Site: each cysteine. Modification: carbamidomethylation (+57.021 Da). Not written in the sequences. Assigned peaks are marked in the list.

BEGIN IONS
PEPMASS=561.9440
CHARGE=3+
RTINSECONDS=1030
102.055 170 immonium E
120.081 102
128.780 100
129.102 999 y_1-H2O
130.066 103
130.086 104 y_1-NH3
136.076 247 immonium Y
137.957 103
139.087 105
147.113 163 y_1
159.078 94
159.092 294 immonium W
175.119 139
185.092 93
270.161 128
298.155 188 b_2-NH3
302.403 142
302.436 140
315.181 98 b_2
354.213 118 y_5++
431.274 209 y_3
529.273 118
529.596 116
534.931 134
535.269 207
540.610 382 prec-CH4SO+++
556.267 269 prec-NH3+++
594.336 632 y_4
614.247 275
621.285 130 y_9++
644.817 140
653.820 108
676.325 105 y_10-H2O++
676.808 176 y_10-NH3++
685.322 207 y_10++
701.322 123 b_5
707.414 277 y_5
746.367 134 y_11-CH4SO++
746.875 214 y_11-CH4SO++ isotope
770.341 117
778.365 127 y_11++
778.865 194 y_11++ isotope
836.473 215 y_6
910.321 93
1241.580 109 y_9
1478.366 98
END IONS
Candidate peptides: {"KWQEEM[Oxidation]ELYRQK": "99%"}
Calculated monoisotopic mass: 1682.8086 Da
Precursor error: +0.9 ppm
Explained intensity: 69%
Source protein: Apolipoprotein A-I (APOA1, P02647)
Protein's organism: Homo sapiens
Observed mass: 1682.810 Da
Residues whose order the peaks leave open: R10-Q11

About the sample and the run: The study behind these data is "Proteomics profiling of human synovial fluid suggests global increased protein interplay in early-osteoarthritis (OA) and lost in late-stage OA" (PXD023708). The sample comes from Homo sapiens. Conditions of this sample: material: synovial fluid; clinical group: knee osteoarthritis. Proteolysis was carried out with trypsin. Fragment spectra were generated by HCD and measured on Q Exactive HF-X.